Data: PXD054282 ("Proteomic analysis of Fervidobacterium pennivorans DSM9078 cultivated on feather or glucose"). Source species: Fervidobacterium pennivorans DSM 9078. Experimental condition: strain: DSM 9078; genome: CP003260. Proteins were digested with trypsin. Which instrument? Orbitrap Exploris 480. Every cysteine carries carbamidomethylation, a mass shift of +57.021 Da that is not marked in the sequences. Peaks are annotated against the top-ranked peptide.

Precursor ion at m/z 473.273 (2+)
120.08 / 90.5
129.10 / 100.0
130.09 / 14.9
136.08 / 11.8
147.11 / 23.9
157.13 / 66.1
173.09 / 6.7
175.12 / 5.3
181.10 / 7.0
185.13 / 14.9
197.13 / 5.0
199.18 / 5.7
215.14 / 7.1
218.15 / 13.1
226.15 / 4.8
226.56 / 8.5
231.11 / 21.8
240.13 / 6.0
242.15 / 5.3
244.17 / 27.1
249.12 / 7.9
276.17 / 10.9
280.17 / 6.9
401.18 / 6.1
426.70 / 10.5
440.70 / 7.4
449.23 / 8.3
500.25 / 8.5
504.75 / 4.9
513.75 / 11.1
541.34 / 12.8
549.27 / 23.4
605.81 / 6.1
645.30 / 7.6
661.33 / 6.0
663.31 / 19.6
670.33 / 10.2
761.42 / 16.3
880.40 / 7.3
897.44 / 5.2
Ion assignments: 147.11 -> y_1, 244.17 -> y_2, 541.34 -> y_5, 761.42 -> y_7, 185.13 -> b_2, 242.15 -> b_3, 129.10 -> y_1-H2O, 130.09 -> y_1-NH3, 226.15 -> y_2-H2O, 157.13 -> a_2, 136.08 -> imm. Y
Plausible peptides:
1. AIGYPTVPK | 0.99
Bonds covered: 5 of 8
From protein: 8-amino-7-ketopelargonate synthase (Ferpe_1636, H9UDV1)
Protein's organism: Fervidobacterium pennivorans
Peptide ends: one end was not made by the enzyme